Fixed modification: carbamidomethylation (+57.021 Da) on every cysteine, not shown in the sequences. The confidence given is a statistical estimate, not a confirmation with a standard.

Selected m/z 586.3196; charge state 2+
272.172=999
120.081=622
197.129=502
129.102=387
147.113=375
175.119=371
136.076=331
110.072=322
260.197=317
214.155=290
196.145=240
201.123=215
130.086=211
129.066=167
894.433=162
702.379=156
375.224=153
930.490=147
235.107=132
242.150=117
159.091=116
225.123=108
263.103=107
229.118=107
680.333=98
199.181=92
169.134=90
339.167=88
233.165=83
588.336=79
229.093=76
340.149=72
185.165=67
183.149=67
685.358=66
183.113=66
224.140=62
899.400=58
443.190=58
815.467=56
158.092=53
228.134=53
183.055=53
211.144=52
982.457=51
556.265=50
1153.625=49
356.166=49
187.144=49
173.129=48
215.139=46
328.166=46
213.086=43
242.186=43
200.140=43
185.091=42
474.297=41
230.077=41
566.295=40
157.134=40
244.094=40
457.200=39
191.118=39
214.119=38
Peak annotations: {"y1 +K": 147.113, "y2 +L": 260.197, "y3 +D": 375.224, "y4 +V": 474.297, "y5 +N": 588.336, "y6 +N": 702.379, "y7 +L": 815.467, "y8 +D": 930.490, "b2 +QI": 242.150, "y1-H2O": 129.102, "y1-NH3": 130.086, "y2-H2O": 242.186, "y6-NH3": 685.358, "b2-H2O": 224.140, "b2-NH3": 225.123, "b3-H2O": 339.167, "b3-NH3": 340.149, "b5-H2O": 566.295, "b6-H2O": 680.333, "b8-H2O": 894.433, "a2": 214.155, "NNVD internal": 443.190}
Best match: QIDLNNVDLK 0.99
Chemical formula: C50H86N14O18
Calculated monoisotopic mass: 1170.6245 Da
Precursor mass error: +0.2 ppm
Observed mass: 1170.625 Da

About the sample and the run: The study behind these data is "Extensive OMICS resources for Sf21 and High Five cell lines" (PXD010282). Organisms in this study: Spodoptera frugiperda and Trichoplusia ni. Sample details: strain: Sf21; material: cells; extract: tryptic peptides, high pH reversed-phase prefractionated; method: MaxQuant Andromeda peak list, HCD FTMS. Digest: trypsin. Fragments with a clear isotope pattern were recalculated as singly charged ions.